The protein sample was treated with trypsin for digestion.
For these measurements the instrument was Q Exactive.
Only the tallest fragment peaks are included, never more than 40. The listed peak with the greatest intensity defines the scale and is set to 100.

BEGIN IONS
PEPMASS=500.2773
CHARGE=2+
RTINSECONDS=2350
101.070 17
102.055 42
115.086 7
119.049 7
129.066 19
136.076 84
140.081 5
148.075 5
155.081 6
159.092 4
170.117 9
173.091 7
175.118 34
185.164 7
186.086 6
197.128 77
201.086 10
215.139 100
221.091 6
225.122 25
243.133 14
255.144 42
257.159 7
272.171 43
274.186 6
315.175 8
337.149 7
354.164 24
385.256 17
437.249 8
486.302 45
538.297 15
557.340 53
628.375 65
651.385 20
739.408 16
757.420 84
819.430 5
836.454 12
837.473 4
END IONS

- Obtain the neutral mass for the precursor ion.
  First m/z − 1.00728, then × 2: 998.540 Da.

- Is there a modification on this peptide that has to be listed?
  No, none.

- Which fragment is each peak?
  175.118 y1 +R
272.171 y2 +P
385.256 y3 +L
486.302 y4 +T
557.340 y5 +A
628.375 y6 +A
757.420 y7 +E
243.133 b2 +EI
255.144 y2-NH3
739.408 y7-H2O
225.122 b2-H2O
354.164 b3-H2O
102.055 a1
215.139 a2
155.081 internal AT-H2O
173.091 internal AT
201.086 internal EA

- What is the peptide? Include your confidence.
  #1 EIEAATLPR, probability 0.99

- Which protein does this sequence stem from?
  Lipoprotein (HMPREF9195_02372, A0AA87NN64, Treponema medium), residues 178 to 186.